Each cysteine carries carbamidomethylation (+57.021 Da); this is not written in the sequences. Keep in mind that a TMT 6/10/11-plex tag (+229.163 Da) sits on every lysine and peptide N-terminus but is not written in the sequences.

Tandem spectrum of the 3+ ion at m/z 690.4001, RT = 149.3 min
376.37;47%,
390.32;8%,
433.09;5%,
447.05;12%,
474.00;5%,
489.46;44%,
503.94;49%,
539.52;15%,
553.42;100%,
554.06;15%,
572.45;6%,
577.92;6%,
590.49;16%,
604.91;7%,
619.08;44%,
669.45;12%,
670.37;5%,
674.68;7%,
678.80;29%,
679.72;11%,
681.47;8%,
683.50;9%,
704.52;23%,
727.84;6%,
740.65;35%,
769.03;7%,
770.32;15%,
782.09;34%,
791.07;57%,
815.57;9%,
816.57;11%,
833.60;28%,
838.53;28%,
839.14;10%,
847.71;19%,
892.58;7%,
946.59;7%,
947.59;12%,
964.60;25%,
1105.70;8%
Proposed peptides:
* LIHADINVMENTIK - 99%
Modified residues: only the fixed ones
Formula: C86[13C]8H159N21[15N]2O26S
Calculated mass: 2068.1756 Da
Precursor error: +1.4 ppm
Matched intensity: 81%
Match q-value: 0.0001
From protein: Zinc finger C4H2 domain-containing protein (ZC4H2, Q9NQZ6)
Protein positions: 68-81
Observed mass: 2068.178 Da
Residues the ladder does not order: L1-D5
Fragment annotation:
376.37	y1+
390.32	b5++
447.05	b6++
489.46	y2+
503.94	b7++
553.42	b8++
572.45	y3-H2O+
590.49	y3+
619.08	b9++
674.68	b10-H2O++
683.50	b10++
704.52	y4+
740.65	b11++
782.09	b12-H2O++
791.07	b12++
815.57	y5-H2O+
816.57	y5-NH3+
833.60	y5+
838.53	b13-H2O++
847.71	b13++
892.58	b6+
946.59	y6-H2O+
947.59	y6-NH3+
964.60	y6+
1105.70	b8+

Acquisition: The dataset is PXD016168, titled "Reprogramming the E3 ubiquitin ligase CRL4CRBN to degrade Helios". The specimen is from Homo sapiens. Sample details: run type: fraction series; strain: Jurkat; material: cells; health: T-cell acute lymphoblastic leukemia cell line; time: 4 hours; tmt channels: vehicle (DMSO) x3, ALV1 1 µM, ALV2 1 µM; fraction: 21. Protease for the digest: trypsin. Mass spectrometer Orbitrap Fusion Lumos, fragmentation CID. Fragment tolerance: 0.5 m/z.